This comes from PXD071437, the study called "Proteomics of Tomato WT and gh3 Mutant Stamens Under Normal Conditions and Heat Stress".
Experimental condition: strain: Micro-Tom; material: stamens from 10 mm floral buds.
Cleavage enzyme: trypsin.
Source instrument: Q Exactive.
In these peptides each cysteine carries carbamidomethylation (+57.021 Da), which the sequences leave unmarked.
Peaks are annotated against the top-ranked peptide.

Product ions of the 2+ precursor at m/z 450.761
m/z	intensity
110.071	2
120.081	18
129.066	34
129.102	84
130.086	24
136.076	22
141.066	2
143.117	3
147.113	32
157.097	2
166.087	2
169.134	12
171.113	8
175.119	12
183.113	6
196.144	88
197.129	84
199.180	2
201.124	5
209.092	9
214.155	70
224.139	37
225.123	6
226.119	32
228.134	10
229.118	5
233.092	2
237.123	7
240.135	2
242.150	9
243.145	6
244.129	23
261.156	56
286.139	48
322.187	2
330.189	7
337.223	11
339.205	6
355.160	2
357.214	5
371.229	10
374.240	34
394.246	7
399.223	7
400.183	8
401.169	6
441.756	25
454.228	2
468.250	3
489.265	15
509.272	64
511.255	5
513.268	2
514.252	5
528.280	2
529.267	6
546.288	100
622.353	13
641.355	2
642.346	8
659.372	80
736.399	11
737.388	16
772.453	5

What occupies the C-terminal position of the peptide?
It is lysine (K).

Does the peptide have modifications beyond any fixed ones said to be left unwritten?
Negative.

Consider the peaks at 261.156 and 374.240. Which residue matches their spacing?
The gap amounts to 113.084; the matching residue is leucine or isoleucine (L/I) at residue mass 113.084.

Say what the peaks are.
| m/z | ion |
|---|---|
| 129.102 | y1-18 |
| 130.086 | y1-17 |
| 143.117 | int. LG-28 |
| 147.113 | y1 |
| 171.113 | int. LG |
| 201.124 | int. DL-28 |
| 214.155 | a2 |
| 224.139 | b2-18 |
| 225.123 | b2-17 |
| 228.134 | int. LN |
| 229.118 | int. DL |
| 242.150 | b2 |
| 243.145 | y2-18 |
| 244.129 | y2-17 |
| 261.156 | y2 |
| 286.139 | int. LGD |
| 330.189 | y6^2 |
| 337.223 | b3-18 |
| 357.214 | y3-17 |
| 374.240 | y3 |
| 394.246 | b4-18 |
| 399.223 | int. ILGD |
| 400.183 | int. GDLN |
| 441.756 | precursor-18^2 |
| 489.265 | y4 |
| 509.272 | b5-18 |
| 528.280 | y5-18 |
| 529.267 | y5-17 |
| 546.288 | y5 |
| 622.353 | b6-18 |
| 642.346 | y6-17 |
| 659.372 | y6 |
| 736.399 | b7-18 |
| 737.388 | b7-17 |
| 772.453 | y7 |

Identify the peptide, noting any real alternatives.
QILGDLNK, 99%

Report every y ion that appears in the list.
y1, y2, y3, y4, y5, y6 and y7.

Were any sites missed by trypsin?
Missed sites: 0.